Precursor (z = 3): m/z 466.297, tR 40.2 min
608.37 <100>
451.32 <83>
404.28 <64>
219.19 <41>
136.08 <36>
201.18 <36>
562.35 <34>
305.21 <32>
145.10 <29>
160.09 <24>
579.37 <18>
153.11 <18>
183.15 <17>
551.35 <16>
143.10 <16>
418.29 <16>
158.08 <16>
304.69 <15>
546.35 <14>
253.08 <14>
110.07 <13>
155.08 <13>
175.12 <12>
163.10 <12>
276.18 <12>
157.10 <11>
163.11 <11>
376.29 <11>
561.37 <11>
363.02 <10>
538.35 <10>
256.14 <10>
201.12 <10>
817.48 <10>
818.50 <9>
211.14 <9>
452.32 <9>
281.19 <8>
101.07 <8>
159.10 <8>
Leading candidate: (itraq8)-VFGPLQK(itraq8)
How sure: 0.99
Elemental formula: C52[13C]14H109N15[15N]2O15
Calculated monoisotopic mass: 1395.8699 Da
Backbone bonds with an ion: 5 of 6
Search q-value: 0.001
Precursor neutral mass: 1395.869 Da
Order taken from the database: P4-L5
Peak annotations: y1 = 451.32; y2 = 579.37; b1 = 404.28; b2 = 551.35; b3 = 608.37; b5 = 818.50; y2-H2O = 561.37; y2-NH3 = 562.35; a1 = 376.29; imm Q = 101.07; whole tag = 305.21

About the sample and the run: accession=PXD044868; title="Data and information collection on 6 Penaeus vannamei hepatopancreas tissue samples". Sample source (organism): Penaeus vannamei. Recorded for this sample: material: hepatopancreas; treatment: white spot syndrome virus infection; time: 12 h post infection. Proteins were proteolysed with trypsin. Instrument used: Q Exactive HF.